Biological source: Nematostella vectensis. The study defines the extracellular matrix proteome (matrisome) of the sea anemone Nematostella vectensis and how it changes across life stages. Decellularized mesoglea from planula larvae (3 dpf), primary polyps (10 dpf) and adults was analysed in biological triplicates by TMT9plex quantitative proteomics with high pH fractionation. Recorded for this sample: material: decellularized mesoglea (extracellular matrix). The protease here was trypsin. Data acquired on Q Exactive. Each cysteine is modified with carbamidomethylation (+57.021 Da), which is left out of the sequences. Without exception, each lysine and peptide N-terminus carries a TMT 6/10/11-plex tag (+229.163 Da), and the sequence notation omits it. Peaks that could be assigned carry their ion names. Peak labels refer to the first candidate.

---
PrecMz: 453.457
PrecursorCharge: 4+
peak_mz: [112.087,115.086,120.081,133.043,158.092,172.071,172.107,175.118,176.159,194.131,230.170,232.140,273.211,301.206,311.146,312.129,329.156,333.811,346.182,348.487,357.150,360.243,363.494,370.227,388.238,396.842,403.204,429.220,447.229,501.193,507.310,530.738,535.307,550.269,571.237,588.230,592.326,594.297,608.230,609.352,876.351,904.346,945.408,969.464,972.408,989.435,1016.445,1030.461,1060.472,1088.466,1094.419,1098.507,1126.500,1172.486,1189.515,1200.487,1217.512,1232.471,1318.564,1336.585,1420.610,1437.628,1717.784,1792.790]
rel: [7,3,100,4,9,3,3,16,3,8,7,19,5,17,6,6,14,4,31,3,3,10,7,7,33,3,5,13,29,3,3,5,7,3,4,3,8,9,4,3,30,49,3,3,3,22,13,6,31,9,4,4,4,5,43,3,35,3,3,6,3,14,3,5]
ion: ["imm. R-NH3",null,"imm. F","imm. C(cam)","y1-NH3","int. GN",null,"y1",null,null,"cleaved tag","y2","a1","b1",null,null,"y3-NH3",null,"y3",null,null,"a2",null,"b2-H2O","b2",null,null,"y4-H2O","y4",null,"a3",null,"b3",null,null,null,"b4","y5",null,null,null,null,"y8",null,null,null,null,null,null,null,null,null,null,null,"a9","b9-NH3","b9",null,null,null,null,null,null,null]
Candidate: ASFGNCLAEFTNGR with a calcium ion in place of two protons (+37.947 Da); the site is not settled, fairly confident
Source protein: Actin-related protein 2/3 complex subunit (NEMVEDRAFT_v1g236117, A7SZA7) | Taxon: Nematostella vectensis